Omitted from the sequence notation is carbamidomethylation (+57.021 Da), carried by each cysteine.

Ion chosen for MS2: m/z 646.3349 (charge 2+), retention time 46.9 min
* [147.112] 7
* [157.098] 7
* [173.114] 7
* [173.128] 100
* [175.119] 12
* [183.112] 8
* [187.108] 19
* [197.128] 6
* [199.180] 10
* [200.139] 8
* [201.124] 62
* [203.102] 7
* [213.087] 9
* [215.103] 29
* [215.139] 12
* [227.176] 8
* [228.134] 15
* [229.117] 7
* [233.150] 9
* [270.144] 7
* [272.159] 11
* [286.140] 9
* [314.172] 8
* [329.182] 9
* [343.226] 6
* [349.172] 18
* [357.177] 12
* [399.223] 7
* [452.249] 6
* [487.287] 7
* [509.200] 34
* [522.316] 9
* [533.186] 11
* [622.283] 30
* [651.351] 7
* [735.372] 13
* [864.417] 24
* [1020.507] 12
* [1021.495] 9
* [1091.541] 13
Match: SLAGVEILCSDK [strong]
Modifications: only the fixed ones | Formula: C54H94N14O20S | Calculated monoisotopic mass: 1290.6490 Da | Mass error: +4.9 ppm | Backbone bonds with an ion: 9 of 11 | Taxon: Madurella mycetomatis | Measured neutral mass: 1290.655 Da | Termini: one end was not made by the enzyme
Annotated peaks:
* [147.112] 7 = y1+
* [157.098] 7 = int. GV
* [173.114] 7 = unknown
* [173.128] 100 = a2+
* [175.119] 12 = unknown
* [183.112] 8 = b2-H2O+
* [187.108] 19 = unknown
* [197.128] 6 = unknown
* [199.180] 10 = int. IL-CO
* [200.139] 8 = unknown
* [201.124] 62 = b2+
* [203.102] 7 = unknown
* [213.087] 9 = unknown
* [215.103] 29 = unknown
* [215.139] 12 = unknown
* [227.176] 8 = int. IL
* [228.134] 15 = int. AGV
* [229.117] 7 = int. VE
* [233.150] 9 = unknown
* [270.144] 7 = unknown
* [272.159] 11 = b3+
* [286.140] 9 = int. GVE
* [314.172] 8 = unknown
* [329.182] 9 = b4+
* [343.226] 6 = unknown
* [349.172] 18 = y3+
* [357.177] 12 = int. AGVE
* [399.223] 7 = int. GVEI
* [452.249] 6 = unknown
* [487.287] 7 = unknown
* [509.200] 34 = y4+
* [522.316] 9 = unknown
* [533.186] 11 = unknown
* [622.283] 30 = y5+
* [651.351] 7 = unknown
* [735.372] 13 = y6+
* [864.417] 24 = y7+
* [1020.507] 12 = y9+
* [1021.495] 9 = unknown
* [1091.541] 13 = y10+

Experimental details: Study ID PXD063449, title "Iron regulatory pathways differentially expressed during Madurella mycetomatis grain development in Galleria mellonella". Organism: Madurella mycetomatis. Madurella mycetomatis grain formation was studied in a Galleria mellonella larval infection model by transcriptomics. The sample: strain: MM55; material: mycelia; treatment: iron limitation; time: 7 days; medium: iron-deplete yeast nitrogen base with glucose and glutamine, pH 6.5; extract: SDS lysate, FASP tryptic digest. Enzyme: trypsin. Acquisition details: instrument Q Exactive, fragmentation HCD.